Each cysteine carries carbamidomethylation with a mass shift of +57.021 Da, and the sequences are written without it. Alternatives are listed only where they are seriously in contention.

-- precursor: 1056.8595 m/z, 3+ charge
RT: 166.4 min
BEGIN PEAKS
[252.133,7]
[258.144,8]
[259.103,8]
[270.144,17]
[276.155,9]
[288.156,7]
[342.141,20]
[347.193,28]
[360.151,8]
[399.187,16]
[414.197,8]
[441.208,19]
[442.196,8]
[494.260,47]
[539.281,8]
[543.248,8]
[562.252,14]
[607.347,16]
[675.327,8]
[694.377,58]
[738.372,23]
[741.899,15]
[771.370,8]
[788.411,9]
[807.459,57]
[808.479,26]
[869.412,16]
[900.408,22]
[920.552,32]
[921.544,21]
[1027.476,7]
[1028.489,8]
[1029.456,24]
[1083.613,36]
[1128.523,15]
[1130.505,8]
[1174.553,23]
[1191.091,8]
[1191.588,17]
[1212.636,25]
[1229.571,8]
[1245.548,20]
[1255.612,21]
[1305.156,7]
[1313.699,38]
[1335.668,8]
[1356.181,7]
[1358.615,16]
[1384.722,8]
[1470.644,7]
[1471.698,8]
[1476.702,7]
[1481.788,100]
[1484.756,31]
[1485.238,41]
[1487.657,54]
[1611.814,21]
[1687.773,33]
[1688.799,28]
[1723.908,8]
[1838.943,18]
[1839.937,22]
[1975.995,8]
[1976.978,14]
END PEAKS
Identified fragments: 276.155 [y2], 347.193 [y3], 494.260 [y4], 607.347 [y5], 694.377 [y6], 807.459 [y7], 920.552 [y8], 1083.613 [y9], 1212.636 [y10], 1313.699 [y11], 1384.722 [y12], 1481.788 [y13], 1723.908 [y15], 1838.943 [y16], 1975.995 [y17], 1191.091 [y20^2+], 1255.612 [y21^2+], 1305.156 [y22^2+], 288.156 [b3], 1687.773 [b15], 258.144 [y2-H2O], 270.144 [b3-H2O], 441.208 [b5-H2O], 442.196 [b5-NH3], 543.248 [b6-NH3], 771.370 [b14-NH3^2+], 1229.571 [b22-NH3^2+], 259.103 [int SGN], 360.151 [int SGNT], 399.187 [int EPAT], 562.252 [int PATEY], 1191.588 [y20^2+ 13C], 1839.937 [y16 13C]
Top candidate: TVSGNTVEYELHDLEPATEYILSIFAEK (0.99)
Monoisotopic mass: 3167.5550 Da | Matched intensity: 58% | Bond coverage: 19 of 27 | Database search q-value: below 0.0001 | Protein: Tenascin (Tnc, Q80YX1) | Protein positions: 1753-1780 | Precursor neutral mass: 3167.557 Da

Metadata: Organism(s): Mus musculus. The sample: material: whole brain; genotype: microglia-specific Grb2 knockout (Cx3cr1-Cre Grb2 fl/fl); health: hydrocephalus. Peptides were produced with trypsin as the protease. For these measurements the instrument was Q Exactive Plus and fragmentation was done by HCD.